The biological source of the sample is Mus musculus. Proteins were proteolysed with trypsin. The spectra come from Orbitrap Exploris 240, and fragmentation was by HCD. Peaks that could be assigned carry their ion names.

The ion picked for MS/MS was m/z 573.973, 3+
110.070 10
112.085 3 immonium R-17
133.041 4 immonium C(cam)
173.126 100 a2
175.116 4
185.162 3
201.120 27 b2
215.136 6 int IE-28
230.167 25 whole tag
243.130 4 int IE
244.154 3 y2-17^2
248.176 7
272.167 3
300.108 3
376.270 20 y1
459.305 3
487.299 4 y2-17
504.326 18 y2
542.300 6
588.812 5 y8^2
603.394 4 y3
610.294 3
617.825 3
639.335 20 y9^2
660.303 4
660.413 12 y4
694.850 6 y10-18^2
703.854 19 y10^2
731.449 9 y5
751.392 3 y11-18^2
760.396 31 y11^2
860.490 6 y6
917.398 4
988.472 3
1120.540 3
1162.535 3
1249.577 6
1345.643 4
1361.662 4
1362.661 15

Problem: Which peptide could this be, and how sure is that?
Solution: TVIETC[Carbamidomethyl]REAGVQK[TMT6plex]
Assignment confidence: 0.99

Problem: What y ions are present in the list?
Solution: y1, y2, y3, y4, y5, y6, y8, y9, y10 and y11.

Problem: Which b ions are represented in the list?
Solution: b2.

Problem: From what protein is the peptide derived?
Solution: Sterol-4-alpha-carboxylate 3-dehydrogenase, decarboxylating (Nsdhl, Q9R1J0), residues 116 to 128.

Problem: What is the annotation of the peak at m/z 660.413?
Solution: m/z 660.413 represents y4, namely the last 4 residues (GVQK), charge 1+.